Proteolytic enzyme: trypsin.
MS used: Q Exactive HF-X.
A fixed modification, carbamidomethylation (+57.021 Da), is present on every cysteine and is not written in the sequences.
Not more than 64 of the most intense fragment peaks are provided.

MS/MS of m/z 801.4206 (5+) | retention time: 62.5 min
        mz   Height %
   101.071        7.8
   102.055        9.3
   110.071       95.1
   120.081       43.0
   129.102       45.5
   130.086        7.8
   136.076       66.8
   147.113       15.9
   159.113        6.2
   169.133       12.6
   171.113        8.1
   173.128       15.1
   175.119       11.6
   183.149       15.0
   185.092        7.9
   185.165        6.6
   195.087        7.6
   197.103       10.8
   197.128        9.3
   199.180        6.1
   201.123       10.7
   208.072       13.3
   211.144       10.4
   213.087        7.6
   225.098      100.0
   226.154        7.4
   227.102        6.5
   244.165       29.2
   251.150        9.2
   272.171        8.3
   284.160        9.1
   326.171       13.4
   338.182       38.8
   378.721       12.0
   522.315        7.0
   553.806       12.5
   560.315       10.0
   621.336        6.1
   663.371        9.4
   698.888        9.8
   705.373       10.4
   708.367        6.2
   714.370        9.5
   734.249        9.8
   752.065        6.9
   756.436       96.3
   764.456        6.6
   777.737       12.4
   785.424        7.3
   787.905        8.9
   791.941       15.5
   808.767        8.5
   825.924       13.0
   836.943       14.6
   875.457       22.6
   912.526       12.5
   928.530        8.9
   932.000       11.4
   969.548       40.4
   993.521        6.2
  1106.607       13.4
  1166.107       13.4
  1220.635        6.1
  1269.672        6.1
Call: SHLTSISVFVDHHLVPSFHLVAFYYHGGVPVANSLR - 90%
Elemental formula: C188H276N50O48; Theoretical neutral mass: 4002.0693 Da; Bonds covered: 14 of 35; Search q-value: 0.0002
Fragment assignments: y1 at 175.119, y5 at 560.315, y7 at 756.436, y7^2 at 378.721, y9 at 912.526, y10 at 969.548, y11 at 1106.607, y11^2 at 553.806, y12 at 1269.672, y15^2 at 825.924, y16^2 at 875.457, y17^2 at 932.000, y21^2 at 1166.107, y21^3 at 777.737, b2 at 225.098, b3 at 338.182, b15^2 at 836.943, b19^3 at 714.370, b20^3 at 752.065, b22^3 at 808.767, b6-H2O at 621.336, b7-H2O at 708.367, b18-H2O^2 at 993.521, a2 at 197.103, VP-CO internal at 169.133, VA internal at 171.113, SI-CO internal at 173.128, PS internal at 185.092, HG internal at 195.087, VP internal at 197.128, SI internal at 201.123, HL internal at 251.150, VPS internal at 284.160, imm. H at 110.071, imm. F at 120.081, imm. Y at 136.076